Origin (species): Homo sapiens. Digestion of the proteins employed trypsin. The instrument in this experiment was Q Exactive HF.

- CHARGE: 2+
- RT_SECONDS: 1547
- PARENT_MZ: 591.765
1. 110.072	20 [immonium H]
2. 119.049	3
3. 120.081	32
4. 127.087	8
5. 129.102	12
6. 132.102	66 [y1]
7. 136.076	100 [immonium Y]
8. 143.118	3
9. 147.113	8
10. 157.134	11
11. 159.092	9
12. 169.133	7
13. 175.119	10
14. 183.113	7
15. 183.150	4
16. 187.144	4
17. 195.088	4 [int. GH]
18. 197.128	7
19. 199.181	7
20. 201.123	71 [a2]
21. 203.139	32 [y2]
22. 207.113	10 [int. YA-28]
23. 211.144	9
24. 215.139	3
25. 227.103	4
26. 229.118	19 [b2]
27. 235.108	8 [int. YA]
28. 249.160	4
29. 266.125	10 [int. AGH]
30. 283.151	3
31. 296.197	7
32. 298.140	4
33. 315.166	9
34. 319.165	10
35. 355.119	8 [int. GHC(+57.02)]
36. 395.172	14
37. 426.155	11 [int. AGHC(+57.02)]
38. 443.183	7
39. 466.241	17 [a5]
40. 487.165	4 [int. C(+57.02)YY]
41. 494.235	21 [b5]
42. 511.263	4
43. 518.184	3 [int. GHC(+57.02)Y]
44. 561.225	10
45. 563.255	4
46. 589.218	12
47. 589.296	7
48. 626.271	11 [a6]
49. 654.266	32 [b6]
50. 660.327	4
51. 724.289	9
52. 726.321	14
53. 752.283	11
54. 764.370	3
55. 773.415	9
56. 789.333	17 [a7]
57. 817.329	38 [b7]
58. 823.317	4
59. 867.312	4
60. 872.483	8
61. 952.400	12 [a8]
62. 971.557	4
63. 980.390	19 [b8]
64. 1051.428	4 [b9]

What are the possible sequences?
* DLAGHC(+57.02)YYAL	high, 99%